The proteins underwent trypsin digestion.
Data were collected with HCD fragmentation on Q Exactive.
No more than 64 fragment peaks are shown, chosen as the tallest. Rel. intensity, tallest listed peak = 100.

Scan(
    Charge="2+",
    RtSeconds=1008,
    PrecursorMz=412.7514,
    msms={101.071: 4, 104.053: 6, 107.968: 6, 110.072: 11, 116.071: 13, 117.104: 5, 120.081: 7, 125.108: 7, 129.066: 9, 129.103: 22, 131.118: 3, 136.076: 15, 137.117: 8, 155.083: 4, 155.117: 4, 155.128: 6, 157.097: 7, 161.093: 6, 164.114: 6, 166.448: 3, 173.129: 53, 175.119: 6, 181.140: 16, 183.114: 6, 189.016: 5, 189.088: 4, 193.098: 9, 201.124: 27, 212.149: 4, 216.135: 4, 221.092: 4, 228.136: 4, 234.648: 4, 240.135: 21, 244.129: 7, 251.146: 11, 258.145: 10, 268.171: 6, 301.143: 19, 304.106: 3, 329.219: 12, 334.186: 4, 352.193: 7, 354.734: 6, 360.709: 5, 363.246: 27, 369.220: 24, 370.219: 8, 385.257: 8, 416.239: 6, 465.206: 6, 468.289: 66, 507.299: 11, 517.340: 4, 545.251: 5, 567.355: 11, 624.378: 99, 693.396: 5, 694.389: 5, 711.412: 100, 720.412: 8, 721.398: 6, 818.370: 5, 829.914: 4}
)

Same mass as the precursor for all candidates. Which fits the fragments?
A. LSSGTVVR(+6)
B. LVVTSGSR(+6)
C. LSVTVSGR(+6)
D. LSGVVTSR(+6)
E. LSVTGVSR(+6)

(D)

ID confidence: 0.99
Interpreted peaks: int. GV-CO 129.103, int. GV 157.097, int. TS-CO 161.093, y1-NH3 164.114, a2 173.129, y1 181.140, b2-H2O 183.114, int. TS 189.088, b2 201.124, y4^2 234.648, b3-H2O 240.135, int. SGV 244.129, y2-NH3 251.146, b3 258.145, y2 268.171, y3-NH3 352.193, y3 369.220, y4 468.289, y5 567.355, y6 624.378, y7-H2O 693.396, y7-NH3 694.389, y7 711.412